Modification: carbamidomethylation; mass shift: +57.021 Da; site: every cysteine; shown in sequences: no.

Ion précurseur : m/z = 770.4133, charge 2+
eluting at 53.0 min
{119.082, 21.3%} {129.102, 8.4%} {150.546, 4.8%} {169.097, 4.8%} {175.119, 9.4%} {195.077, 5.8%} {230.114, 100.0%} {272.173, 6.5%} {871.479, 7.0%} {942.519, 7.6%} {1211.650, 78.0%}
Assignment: TQVPATAGHLLEFR
Reliability: 90%
Calculated mass: 1538.8205 Da; Precursor error: -5.5 ppm; Explained intensity: 82%; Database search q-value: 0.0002; Order not fixed by the main ion series: T1-Q2, P4-T6, G8-F13
Interpreted peaks:
- PA internal, 169.097
- y1, 175.119
- b2, 230.114
- y7, 871.479
- y8, 942.519
- y11, 1211.650

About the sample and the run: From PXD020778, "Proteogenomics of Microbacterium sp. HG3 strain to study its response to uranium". Material from Microbacterium sp. was analysed. Sample conditions: strain: HG3. Cleavage enzyme: trypsin. Mass spectrometer used: Q Exactive HF.